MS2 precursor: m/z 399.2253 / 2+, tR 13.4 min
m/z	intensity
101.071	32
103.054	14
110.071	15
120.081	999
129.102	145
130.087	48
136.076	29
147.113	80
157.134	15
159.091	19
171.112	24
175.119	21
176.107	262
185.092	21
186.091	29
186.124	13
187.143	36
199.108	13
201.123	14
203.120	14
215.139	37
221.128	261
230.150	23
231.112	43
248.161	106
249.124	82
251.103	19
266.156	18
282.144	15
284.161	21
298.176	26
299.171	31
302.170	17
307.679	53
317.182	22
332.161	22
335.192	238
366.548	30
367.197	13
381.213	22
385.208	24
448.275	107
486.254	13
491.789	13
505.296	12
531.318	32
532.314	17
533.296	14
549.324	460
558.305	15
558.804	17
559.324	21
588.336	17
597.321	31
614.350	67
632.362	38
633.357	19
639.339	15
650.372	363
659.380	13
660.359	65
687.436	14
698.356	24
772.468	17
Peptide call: FTTLSTK
Reliability: very high
Other possibilities: none
Mass error: +3.7 ppm | Share of listed intensity explained: 73% | Cleavages seen: 6 of 6 | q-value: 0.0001 | Residues the ladder does not order: none
What each peak is: imm(F) at 120.08 | y1-H2O at 129.10 | y1-NH3 at 130.09 | y1 at 147.11 | int(TL-CO) at 187.14 | int(LS) at 201.12 | int(TL) at 215.14 | a2 at 221.13 | y2-H2O at 230.15 | b2-H2O at 231.11 | y2 at 248.16 | b2 at 249.12 | int(TLS-H2O) at 284.16 | int(TLS) at 302.17 | y3-H2O at 317.18 | b3-H2O at 332.16 | y3 at 335.19 | y4 at 448.28 | y5-H2O at 531.32 | y5 at 549.32 | y6-H2O at 632.36 | y6 at 650.37

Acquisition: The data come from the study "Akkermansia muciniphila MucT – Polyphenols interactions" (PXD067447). The analysed material came from Akkermansia muciniphila ATCC BAA-835. Experimental condition: strain: MucT (ATCC BAA-835); material: cells; medium: basal medium; treatment: vehicle control; time: 21 h. Proteins were digested with trypsin. Tandem mass spectra were obtained on Orbitrap Exploris 480 by means of HCD fragmentation.